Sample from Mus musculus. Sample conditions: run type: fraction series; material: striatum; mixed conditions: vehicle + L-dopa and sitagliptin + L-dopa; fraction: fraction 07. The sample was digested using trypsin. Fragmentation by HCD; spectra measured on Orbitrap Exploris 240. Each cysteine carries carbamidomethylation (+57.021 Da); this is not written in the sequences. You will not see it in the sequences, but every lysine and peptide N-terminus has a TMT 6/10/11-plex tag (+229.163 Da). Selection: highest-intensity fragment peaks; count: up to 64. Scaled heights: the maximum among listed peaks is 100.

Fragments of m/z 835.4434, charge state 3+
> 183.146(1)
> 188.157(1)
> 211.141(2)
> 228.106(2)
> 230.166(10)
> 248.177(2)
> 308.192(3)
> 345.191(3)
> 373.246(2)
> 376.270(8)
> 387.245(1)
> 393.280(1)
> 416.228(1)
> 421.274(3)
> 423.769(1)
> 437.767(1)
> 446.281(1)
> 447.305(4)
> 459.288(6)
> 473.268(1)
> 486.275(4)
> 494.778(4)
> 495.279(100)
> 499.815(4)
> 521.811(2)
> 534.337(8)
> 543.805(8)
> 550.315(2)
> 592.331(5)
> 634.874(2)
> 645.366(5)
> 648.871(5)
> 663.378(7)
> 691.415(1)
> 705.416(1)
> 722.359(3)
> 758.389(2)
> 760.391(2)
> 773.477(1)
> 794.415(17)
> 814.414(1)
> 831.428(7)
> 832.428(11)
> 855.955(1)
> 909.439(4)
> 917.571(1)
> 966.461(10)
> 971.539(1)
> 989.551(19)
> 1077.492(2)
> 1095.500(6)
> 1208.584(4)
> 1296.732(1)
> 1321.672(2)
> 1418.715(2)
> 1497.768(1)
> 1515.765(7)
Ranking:
* DAKTDPPIIEGN[+0.9840]MESAK (0.99)
Chemical formula: C100[13C]12H185N22[15N]3O36S
Calculated monoisotopic mass: 2503.3448 Da
Precursor error: -14.6 ppm
Explained intensity: 83%
Protein: Contactin-1 (Cntn1, P12960)
Protein positions: 653-669
Taxon: Mus musculus
Neutral mass: 2503.308 Da
Fragment ions: 183.146: PI-CO internal, 211.141: PI internal, 230.166: tag ion, 308.192: PPI internal, 345.191: b1, 376.270: y1, 387.245: b3++, 416.228: b2, 421.274: PPII internal, 437.767: b4++, 447.305: y2, 486.275: b5-H2O++, 495.279: b5++, 534.337: y3, 543.805: b6++, 550.315: PPIIE internal, 592.331: b7++, 645.366: y4-H2O, 648.871: b8++, 663.378: y4, 705.416: b9++, 758.389: y12++, 773.477: b3, 794.415: y5, 855.955: b12++, 909.439: y6, 966.461: y7, 971.539: b5-H2O, 989.551: b5, 1077.492: y8-H2O, 1095.500: y8, 1208.584: y9, 1296.732: b8, 1321.672: y10, 1418.715: y11, 1497.768: y12-H2O, 1515.765: y12